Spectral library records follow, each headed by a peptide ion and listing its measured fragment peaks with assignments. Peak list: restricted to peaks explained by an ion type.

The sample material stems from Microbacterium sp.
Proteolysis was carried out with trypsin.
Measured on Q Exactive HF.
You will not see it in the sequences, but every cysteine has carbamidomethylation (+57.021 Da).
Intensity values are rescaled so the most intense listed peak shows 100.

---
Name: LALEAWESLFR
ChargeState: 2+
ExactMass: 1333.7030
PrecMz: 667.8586
mz_array: [102.055,120.081,157.133,159.091,175.118,185.128,243.134,314.173,522.302,651.343,837.424,908.461,1037.506]
intensity_array: [25,83,73,19,59,100,29,18,32,25,65,86,85]
label: ["Imm-E","Imm-F","a2","Imm-W","y1","b2","int(LE)","int(ALE)","y4","y5","y6","y7","y8"]
Certainty: 99%